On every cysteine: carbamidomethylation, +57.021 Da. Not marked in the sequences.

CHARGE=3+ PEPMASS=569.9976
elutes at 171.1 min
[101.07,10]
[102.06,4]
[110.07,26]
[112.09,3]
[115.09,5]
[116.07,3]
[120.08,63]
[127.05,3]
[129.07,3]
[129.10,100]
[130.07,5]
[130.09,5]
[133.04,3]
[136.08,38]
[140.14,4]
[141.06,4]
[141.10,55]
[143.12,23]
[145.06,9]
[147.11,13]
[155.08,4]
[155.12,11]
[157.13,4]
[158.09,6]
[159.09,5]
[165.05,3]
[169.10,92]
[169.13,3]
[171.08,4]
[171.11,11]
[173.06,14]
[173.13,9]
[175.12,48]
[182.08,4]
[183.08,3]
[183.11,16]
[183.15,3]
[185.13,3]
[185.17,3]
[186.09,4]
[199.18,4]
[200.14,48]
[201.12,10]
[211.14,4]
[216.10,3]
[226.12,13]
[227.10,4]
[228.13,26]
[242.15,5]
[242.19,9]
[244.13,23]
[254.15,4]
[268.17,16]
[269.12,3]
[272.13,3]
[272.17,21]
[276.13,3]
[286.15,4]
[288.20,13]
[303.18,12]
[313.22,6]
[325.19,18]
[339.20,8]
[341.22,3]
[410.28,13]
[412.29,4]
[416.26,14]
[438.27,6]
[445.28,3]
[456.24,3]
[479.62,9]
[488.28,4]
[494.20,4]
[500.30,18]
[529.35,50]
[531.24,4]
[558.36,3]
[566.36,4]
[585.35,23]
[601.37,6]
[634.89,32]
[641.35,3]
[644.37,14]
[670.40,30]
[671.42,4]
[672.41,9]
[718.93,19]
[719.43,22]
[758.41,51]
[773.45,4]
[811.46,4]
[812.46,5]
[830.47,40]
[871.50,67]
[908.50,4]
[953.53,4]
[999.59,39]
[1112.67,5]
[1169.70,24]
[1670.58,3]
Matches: {"N[Deamidated]GVPAVGLKLNDLIQR": "99%"}
Modifications: deamidation on N1
Calculated mass: 1706.9679 Da
Intensity explained: 44%
From protein: Coatomer subunit alpha (COPA, P53621)
Position in protein: 994-1009
Organism: Homo sapiens
Measured neutral mass: 1706.971 Da
Stretches of unproven order: N1-G2
Ions assigned: Imm-Q at 101.07 | Imm-R-NH3 at 112.09 | a2 at 145.06 | y1-NH3 at 158.09 | b2 at 173.06 | y1 at 175.12 | internal-AVG at 228.13 | a3 at 244.13 | internal-GVP at 254.15 | internal-VPA at 268.17 | b3 at 272.13 | y2-NH3 at 286.15 | y2 at 303.18 | internal-GVPA at 325.19 | internal-AVGL at 341.22 | internal-GLKL at 412.29 | y3 at 416.26 | internal-PAVGL at 438.27 | internal-LNDL at 456.24 | y13^3 at 479.62 | y8^2 at 500.30 | y4 at 529.35 | internal-PAVGLK at 566.36 | y10^2 at 585.35 | y11^2 at 634.89 | y5 at 644.37 | y12^2 at 670.40 | y13^2 at 718.93 | y13^2 iso1 at 719.43 | y6 at 758.41 | y7 at 871.50 | y8 at 999.59 | y9 at 1112.67 | y10 at 1169.70

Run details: Sample source (organism): Homo sapiens. Experimental condition: material: primary fibroblasts; treatment: interleukin 1-beta; extract: cytoplasmic fraction; method: Q Exactive, data-dependent, label-free. Digestion of the proteins employed trypsin. Which fragmentation method? HCD.